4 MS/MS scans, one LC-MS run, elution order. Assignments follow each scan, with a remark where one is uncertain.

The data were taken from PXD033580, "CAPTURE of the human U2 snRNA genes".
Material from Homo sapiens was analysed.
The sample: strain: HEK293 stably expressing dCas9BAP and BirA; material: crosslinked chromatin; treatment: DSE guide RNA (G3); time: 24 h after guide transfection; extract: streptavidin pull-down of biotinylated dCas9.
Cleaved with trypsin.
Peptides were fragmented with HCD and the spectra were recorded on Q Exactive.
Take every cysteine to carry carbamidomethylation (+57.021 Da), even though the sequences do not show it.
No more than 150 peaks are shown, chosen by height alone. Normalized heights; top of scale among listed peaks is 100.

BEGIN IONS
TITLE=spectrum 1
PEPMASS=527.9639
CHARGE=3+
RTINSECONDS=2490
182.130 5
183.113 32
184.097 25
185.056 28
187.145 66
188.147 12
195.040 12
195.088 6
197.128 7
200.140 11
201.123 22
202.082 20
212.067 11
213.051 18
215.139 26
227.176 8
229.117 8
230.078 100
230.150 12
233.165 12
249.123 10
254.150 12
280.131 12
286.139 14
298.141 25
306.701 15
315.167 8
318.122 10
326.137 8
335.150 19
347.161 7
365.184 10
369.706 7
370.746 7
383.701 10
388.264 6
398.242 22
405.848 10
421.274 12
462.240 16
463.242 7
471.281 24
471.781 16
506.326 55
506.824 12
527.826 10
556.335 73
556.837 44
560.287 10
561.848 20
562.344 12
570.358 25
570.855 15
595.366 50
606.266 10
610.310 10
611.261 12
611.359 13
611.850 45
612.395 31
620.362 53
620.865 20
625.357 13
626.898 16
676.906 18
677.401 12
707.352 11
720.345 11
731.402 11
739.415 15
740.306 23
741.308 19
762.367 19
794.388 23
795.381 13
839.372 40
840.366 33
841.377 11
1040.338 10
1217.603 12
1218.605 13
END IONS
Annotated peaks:
m/z 612.395: y5+
m/z 306.701: y5++
m/z 471.281: y7++
m/z 556.335: y9++
m/z 620.362: y10++
m/z 676.906: y11++
m/z 230.078: b2+
m/z 595.366: y5-NH3+
m/z 611.359: y10-H2O++
m/z 611.850: y10-NH3++
m/z 212.067: b2-H2O+
m/z 213.051: b2-NH3+
m/z 326.137: b3-NH3+
m/z 202.082: a2+
m/z 315.167: a3+
m/z 471.781: y7++ 13C
m/z 556.837: y9++ 13C
m/z 620.865: y10++ 13C
Suggested sequence: DNIQGITK[+100.0160]PAIRR (very weak)
Observed mass: 1580.870 Da

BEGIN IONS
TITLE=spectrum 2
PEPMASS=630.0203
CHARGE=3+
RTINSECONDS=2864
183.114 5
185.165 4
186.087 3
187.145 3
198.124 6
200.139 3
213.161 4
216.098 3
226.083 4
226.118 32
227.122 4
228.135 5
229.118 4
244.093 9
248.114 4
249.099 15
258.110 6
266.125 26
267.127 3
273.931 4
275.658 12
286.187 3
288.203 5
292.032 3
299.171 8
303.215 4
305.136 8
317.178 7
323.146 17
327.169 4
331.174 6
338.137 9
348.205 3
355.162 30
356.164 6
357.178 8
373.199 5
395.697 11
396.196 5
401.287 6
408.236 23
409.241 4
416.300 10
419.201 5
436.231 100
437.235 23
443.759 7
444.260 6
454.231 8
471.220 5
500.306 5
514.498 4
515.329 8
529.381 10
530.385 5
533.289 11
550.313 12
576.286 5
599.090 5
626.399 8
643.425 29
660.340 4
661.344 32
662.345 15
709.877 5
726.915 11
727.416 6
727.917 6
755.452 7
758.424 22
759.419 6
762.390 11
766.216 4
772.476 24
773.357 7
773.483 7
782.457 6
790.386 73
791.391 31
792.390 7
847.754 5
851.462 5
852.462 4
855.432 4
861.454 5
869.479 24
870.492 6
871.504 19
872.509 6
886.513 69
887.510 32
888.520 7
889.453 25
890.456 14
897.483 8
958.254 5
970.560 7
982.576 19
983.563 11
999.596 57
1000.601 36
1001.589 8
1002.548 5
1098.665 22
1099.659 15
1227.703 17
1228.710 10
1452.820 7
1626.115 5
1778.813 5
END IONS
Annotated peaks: none
Suggested sequence: not identified
Observed mass: 1887.039 Da

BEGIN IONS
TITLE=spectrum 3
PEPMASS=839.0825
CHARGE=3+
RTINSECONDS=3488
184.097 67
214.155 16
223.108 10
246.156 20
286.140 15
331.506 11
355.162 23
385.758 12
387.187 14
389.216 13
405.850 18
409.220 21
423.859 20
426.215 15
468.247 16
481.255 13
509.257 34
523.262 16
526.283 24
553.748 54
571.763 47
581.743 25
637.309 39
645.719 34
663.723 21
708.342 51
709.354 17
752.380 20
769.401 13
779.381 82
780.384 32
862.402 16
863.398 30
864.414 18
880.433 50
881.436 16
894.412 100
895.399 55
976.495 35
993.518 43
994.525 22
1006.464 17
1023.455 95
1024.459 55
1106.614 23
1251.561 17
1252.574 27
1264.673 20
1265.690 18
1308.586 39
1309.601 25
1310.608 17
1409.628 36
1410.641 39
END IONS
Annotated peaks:
m/z 246.156: y2+
m/z 409.220: y3+
m/z 523.262: y4+
m/z 637.309: y5+
m/z 708.342: y6+
m/z 779.381: y7+
m/z 894.412: y8+
m/z 1023.455: y9+
m/z 1251.561: y10+
m/z 1308.586: y11+
m/z 1409.628: y12+
m/z 389.216: b3+
m/z 526.283: b4+
m/z 752.380: b6+
m/z 880.433: b7+
m/z 993.518: b8+
m/z 1106.614: b9+
m/z 1264.673: b11+
m/z 509.257: b4-NH3+
m/z 863.398: b7-NH3+
m/z 976.495: b8-NH3+
m/z 214.155: a2+
m/z 286.140: internal GK[+100.0160]
m/z 355.162: internal PEQ
m/z 387.187: internal TGK[+100.0160]
m/z 468.247: internal PEQL
m/z 780.384: y7+ 13C
m/z 881.436: b7+ 13C
m/z 994.525: b8+ 13C
m/z 1024.459: y9+ 13C
m/z 1410.641: y12+ 13C
Suggested sequence: QLFHPEQLITGK[+100.0160]EDAANNYAR (strong)
Modified residues: succinylation on K12; Theoretical neutral mass: 2514.2139 Da; Matched intensity: 65%; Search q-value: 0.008; Observed mass: 2514.226 Da; Residues whose order the peaks leave open: Q1-F3, P5-E6, A20-R21

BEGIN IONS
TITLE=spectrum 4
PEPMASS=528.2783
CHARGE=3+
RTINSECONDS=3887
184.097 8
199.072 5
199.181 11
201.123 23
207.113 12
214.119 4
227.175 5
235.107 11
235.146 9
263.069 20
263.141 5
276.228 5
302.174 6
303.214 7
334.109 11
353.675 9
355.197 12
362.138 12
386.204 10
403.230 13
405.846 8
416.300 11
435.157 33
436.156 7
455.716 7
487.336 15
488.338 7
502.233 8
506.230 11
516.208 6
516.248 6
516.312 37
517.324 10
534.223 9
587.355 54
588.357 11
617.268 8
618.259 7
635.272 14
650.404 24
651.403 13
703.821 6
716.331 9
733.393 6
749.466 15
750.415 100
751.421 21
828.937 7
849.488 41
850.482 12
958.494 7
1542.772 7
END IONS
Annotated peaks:
m/z 403.230: y2+
m/z 516.312: y3+
m/z 587.355: y4+
m/z 750.415: y5+
m/z 849.488: y6+
m/z 201.123: b2+
m/z 302.174: b3+
m/z 635.272: b6+
m/z 386.204: y2-NH3+
m/z 733.393: y5-NH3+
m/z 355.197: b4-H2O+
m/z 502.233: b5-H2O+
m/z 617.268: b6-H2O+
m/z 716.331: b7-H2O+
m/z 207.113: internal YA-CO
m/z 235.107: internal YA
m/z 235.146: internal VY-CO
m/z 263.069: internal M[+15.9949]D
m/z 263.141: internal VY
m/z 334.109: internal AM[+15.9949]D
m/z 362.138: internal M[+15.9949]DV
m/z 435.157: internal TAM[+15.9949]D
m/z 436.156: internal TAM[+15.9949]D 13C
m/z 588.357: y4+ 13C
m/z 751.421: y5+ 13C
Suggested sequence: TVTAM[+15.9949]DVVYALK[+100.0160]R (strong)
Modified residues: oxidation on M5 and succinylation on K12; Theoretical neutral mass: 1581.8072 Da; Matched intensity: 67%; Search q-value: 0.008; Protein: Histone H4 (H4C1, P62805); Observed mass: 1581.813 Da; Residues whose order the peaks leave open: T1-V2, A4-D6, K12-R13